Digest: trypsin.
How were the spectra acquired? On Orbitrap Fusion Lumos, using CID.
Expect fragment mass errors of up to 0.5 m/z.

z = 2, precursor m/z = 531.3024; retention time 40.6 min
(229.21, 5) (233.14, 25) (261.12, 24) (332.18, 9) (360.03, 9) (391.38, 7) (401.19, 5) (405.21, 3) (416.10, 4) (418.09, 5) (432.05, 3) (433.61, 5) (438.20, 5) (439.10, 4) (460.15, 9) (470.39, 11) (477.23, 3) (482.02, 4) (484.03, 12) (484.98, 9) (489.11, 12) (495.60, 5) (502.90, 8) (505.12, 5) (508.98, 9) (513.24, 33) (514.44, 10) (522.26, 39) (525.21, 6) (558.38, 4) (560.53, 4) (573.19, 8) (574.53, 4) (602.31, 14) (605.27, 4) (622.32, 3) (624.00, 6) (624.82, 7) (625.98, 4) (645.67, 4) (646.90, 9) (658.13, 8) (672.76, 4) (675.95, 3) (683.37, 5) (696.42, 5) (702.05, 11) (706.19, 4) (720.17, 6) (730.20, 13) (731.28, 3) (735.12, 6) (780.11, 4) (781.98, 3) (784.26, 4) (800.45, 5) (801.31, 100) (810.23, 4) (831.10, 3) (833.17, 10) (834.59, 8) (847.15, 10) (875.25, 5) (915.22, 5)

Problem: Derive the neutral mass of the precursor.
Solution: In daltons, 1060.590, from (m/z − 1.00728) × 2.

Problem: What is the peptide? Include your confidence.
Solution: FIAQLEVNK
Reliability: 99%

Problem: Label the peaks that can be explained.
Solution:
ion	m/z
y3	360.03
y4	489.11
y5	602.31
y6	730.20
y7	801.31
b3	332.18
b4	460.15
b5	573.19
b6	702.05
a2	233.14
y2 or b2	261.12
p-H2O 2+	522.26
y6 M+1	731.28

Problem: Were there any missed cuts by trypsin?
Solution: It has none.